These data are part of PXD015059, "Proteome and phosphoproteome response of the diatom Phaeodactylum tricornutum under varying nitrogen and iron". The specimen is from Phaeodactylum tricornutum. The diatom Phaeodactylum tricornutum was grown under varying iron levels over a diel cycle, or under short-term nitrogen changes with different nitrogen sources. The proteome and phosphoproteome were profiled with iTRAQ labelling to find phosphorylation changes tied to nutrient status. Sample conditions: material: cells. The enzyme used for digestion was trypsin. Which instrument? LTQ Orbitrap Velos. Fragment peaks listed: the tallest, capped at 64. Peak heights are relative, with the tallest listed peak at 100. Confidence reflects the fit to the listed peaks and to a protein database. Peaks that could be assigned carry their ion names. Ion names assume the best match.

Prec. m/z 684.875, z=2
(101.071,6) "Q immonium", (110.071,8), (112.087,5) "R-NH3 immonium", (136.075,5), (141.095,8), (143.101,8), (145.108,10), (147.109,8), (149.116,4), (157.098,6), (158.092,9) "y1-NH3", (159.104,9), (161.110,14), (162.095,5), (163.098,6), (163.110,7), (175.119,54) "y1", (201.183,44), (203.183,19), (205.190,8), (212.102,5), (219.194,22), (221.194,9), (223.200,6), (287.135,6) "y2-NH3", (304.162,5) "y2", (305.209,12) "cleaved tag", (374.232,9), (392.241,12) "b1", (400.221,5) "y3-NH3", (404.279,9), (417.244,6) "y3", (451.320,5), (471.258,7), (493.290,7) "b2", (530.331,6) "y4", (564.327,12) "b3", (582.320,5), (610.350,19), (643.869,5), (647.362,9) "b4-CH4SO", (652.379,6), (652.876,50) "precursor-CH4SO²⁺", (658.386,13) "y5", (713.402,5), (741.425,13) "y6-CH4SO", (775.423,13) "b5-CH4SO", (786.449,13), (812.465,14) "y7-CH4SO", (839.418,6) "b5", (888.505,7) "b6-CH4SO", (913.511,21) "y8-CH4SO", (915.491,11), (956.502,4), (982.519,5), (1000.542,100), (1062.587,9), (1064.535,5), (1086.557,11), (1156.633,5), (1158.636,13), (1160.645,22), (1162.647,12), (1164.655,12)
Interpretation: [iTRAQ8plex]-STAM[Oxidation]QLLER
Assignment confidence: 99%
Could also be: none in contention
Modified residues: an iTRAQ 8-plex tag on the N-terminus and oxidation on M4
Chemical formula: C50[13C]7H101N16[15N]O19S
Monoisotopic mass: 1367.7386 Da
Explained intensity: 37%
Bonds covered: 8 of 8
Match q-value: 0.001
Protein match: Uncharacterized protein (PHATRDRAFT_bd1613, B7S3T5)
Protein positions: 425-433
Taxon: Phaeodactylum tricornutum
Precursor neutral mass: 1367.735 Da
Order not fixed by the main ion series: none